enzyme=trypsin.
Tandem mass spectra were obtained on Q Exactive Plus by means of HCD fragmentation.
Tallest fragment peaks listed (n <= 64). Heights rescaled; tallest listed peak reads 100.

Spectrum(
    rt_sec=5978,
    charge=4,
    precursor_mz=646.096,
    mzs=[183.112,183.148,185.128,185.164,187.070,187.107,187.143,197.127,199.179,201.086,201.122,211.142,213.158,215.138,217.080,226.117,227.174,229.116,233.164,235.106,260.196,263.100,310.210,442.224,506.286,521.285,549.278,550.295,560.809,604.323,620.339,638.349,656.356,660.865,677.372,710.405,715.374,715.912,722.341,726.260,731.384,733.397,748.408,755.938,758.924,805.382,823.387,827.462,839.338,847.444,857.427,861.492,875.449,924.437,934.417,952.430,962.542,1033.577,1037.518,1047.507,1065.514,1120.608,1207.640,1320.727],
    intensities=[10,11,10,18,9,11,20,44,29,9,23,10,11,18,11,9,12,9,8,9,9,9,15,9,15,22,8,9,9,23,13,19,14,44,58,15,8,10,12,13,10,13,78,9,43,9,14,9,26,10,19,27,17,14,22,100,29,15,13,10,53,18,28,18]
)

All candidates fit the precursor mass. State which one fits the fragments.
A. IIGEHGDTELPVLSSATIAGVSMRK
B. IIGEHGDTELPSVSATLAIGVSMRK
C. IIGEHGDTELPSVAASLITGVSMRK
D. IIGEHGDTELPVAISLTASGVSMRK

Answer: A
b and y ions with a match: 22 for A, 12 for B, 11 for C and 13 for D.

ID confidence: 0.99
Peak labels: 521.285: y(4) | 677.372: y(6) | 748.408: y(7) | 861.492: y(8) | 962.542: y(9) | 1033.577: y(10) | 1120.608: y(11) | 560.809: y(11)(2+) | 1207.640: y(12) | 604.323: y(12)(2+) | 1320.727: y(13) | 660.865: y(13)(2+) | 710.405: y(14)(2+) | 758.924: y(15)(2+) | 506.286: y(15)(3+) | 227.174: b(2) | 550.295: b(5) | 722.341: b(7) | 823.387: b(8) | 952.430: b(9) | 1065.514: b(10) | 731.384: b(14)(2+) | 805.382: b(8)-18 | 934.417: b(9)-18 | 1047.507: b(10)-18 | 199.179: a(2) | 924.437: a(9) | 1037.518: a(10) | 183.112: int(LS-18) | 183.148: int(LP-28) | 185.128: int(IA) | 185.164: int(VL-28) | 187.070: int(GE) | 187.107: int(VS) | 187.143: int(TI-28) | 197.127: int(PV) | 201.122: int(LS) | 211.142: int(LP) | 213.158: int(VL) | 215.138: int(TI) | 217.080: int(DT) | 310.210: int(LPV)